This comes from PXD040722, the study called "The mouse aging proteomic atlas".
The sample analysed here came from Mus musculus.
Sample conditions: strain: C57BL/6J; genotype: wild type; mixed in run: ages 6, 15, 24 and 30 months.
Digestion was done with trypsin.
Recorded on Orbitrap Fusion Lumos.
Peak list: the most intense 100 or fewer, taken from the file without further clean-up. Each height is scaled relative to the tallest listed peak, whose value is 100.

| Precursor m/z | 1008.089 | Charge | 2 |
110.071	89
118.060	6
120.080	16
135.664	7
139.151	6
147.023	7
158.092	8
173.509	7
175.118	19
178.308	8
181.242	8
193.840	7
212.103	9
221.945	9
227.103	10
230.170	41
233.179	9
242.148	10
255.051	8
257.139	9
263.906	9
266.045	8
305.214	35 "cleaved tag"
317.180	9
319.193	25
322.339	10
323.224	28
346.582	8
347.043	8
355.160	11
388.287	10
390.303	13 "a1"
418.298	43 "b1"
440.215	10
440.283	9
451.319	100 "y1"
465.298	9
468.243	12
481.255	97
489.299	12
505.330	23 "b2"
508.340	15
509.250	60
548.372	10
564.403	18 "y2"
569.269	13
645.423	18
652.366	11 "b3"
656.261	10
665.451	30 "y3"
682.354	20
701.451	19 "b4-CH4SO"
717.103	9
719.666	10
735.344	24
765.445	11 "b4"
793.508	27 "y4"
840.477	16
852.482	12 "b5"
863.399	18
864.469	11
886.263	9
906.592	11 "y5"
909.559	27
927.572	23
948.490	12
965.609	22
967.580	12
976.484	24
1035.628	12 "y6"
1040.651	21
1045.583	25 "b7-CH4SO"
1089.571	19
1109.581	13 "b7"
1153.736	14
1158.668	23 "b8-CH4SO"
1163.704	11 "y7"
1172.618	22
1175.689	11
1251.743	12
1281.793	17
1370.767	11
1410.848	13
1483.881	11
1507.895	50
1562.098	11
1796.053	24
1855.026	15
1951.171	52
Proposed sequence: [+304.2071]-LSM[+15.9949]LSQEIQTLK[+304.2071] 99%
PTMs: a TMTpro tag on the N-terminus, oxidation on M3 and a TMTpro tag on K12; Intensity explained: 26%; Bonds covered: 11 of 11; Taxon: Mus musculus; Stretches of unproven order: none